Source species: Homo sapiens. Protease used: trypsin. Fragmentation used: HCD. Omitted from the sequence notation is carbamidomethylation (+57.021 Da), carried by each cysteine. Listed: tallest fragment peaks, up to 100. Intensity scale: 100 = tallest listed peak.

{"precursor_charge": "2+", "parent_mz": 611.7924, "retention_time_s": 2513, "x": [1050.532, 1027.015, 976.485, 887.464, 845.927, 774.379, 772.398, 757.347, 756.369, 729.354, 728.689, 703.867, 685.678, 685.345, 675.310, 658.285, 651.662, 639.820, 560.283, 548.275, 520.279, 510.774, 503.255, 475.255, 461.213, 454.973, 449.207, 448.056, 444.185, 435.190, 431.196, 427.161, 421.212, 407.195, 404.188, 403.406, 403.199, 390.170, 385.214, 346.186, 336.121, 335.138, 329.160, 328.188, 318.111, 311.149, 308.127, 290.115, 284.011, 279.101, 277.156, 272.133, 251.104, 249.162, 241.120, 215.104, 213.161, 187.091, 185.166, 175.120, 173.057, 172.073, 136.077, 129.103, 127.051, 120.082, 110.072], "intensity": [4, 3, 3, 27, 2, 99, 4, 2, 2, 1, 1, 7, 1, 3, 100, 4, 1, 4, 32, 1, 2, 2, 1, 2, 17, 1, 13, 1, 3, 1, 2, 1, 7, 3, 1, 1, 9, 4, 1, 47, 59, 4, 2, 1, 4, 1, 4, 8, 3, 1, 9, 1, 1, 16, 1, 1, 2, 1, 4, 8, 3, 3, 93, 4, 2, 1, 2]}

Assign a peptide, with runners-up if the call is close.
GN[+0.9840]YLVDVDGNR
ID confidence: 0.99

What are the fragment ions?
- y1, 175.12
- y3, 346.19
- y4, 461.21
- y5, 560.28
- y6, 675.31
- y7, 774.38
- y8, 887.46
- y9, 1050.53
- b2, 173.06
- b3, 336.12
- b4, 449.21
- b5, 548.28
- y3-NH3, 329.16
- y4-NH3, 444.19
- y6-NH3, 658.29
- y7-H2O, 756.37
- y7-NH3, 757.35
- b3-H2O, 318.11
- b4-H2O, 431.20
- a3, 308.13
- a4, 421.21
- a5, 520.28
- internal GN, 172.07
- internal LV-CO, 185.17
- internal LV, 213.16
- internal VD, 215.10
- internal YL-CO, 249.16
- internal N[+0.9840]Y-CO, 251.10
- internal YL, 277.16
- internal N[+0.9840]Y, 279.10
- internal LVD, 328.19
- imm. Y, 136.08

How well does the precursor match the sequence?
With a calculated m/z of 611.7886, the error comes to +6.3 ppm.

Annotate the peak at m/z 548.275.
The m/z 548.275 peak is b5, meaning the first 5 residues (GNYLV), charge 1+.

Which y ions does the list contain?
y1, y3, y4, y5, y6, y7, y8 and y9.

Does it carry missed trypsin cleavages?
No.